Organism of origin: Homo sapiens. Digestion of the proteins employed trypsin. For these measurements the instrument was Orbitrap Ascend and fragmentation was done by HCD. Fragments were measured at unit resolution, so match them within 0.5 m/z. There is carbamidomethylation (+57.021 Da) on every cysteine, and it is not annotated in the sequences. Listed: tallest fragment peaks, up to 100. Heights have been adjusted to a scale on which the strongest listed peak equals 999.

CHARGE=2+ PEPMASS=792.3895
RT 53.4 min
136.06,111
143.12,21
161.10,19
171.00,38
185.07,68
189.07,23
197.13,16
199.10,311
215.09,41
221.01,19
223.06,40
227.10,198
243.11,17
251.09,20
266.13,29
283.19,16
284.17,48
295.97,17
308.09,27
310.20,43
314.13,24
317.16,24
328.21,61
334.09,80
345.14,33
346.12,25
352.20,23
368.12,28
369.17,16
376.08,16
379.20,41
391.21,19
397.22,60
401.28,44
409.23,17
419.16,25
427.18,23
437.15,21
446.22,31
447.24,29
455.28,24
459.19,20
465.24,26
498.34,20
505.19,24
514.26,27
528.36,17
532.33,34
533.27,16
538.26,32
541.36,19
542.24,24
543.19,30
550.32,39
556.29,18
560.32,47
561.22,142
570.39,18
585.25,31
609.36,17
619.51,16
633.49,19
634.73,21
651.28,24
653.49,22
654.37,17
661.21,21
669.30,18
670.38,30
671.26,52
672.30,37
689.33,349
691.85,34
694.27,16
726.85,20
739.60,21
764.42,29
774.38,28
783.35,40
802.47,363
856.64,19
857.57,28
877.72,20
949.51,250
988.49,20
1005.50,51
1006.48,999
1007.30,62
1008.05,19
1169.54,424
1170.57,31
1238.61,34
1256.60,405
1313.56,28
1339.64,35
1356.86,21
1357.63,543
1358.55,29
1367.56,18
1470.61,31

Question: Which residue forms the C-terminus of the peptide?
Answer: Arginine [R].

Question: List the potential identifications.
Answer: LLTSYGFIQCSER(+10)
Reliability: firm
Other possibilities: none

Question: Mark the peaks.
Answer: Y immonium at 136.06; y1 at 185.07; a2 at 199.10; b2 at 227.10; b3-H2O at 310.20; y2 at 314.13; b3 at 328.21; b4-H2O at 397.22; y3 at 401.28; y4-H2O at 543.19; a5 at 550.32; b5-H2O at 560.32; y4 at 561.22; y9²⁺ at 585.25; y5-H2O at 671.26; y5 at 689.33; b7-H2O at 764.42; y6 at 802.47; y7 at 949.51; y8-H2O at 988.49; b9-H2O at 1005.50; y8 at 1006.48; y8+i at 1007.30; y9 at 1169.54; y9+i at 1170.57; y10-H2O at 1238.61; y10 at 1256.60; y11-H2O at 1339.64; y11 at 1357.63; y11+i at 1358.55

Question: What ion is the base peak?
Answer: m/z 1006.48 is labelled y8, which refers to the last 8 residues (GFIQCSER), charge 1+.

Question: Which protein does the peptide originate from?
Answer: Cold shock domain-containing protein E1 (CSDE1, O75534), residues 33 to 45.

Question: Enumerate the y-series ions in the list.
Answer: y1, y2, y3, y4, y5, y6, y7, y8, y9, y10 and y11.